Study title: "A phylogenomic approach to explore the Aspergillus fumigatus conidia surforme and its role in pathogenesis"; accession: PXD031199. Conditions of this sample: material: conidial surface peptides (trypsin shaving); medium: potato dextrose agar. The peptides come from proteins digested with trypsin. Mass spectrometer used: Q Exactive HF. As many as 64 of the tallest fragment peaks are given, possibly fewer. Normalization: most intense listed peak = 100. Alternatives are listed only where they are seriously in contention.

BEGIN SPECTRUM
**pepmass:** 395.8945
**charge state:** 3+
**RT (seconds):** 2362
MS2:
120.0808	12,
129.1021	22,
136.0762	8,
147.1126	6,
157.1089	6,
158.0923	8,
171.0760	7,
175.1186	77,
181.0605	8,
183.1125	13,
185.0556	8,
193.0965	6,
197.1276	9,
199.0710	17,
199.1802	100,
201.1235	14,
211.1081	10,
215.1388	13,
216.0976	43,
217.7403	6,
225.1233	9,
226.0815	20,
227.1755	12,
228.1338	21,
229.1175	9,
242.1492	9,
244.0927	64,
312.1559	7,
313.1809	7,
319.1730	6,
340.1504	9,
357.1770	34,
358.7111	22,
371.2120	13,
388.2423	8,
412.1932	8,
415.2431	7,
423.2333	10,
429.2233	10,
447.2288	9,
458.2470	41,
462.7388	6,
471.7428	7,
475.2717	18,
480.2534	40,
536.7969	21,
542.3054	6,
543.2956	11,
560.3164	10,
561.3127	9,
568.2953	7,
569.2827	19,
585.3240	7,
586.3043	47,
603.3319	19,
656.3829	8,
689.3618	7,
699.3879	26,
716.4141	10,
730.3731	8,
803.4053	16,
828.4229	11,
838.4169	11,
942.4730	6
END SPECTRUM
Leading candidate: IRAELQDKGR (99%)
Modified residues: none; Formula: C49H88N18O16; Theoretical neutral mass: 1184.6626 Da; Precursor error: -0.8 ppm; Explained intensity: 31%; Bond coverage: 6 of 9; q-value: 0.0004; Observed mass: 1184.662 Da; Residues whose order the peaks leave open: R2-A3, D7-G9
Marked peaks: y1-H2O at 157.1089 | y1-NH3 at 158.0923 | y1 at 175.1186 | y6^2+ at 358.7111 | y7^2+ at 423.2333 | y4-NH3 at 458.2470 | y4 at 475.2717 | y9^2+ at 536.7969 | y5-H2O at 585.3240 | y5-NH3 at 586.3043 | y5 at 603.3319 | y6-NH3 at 699.3879 | y6 at 716.4141 | y7-NH3 at 828.4229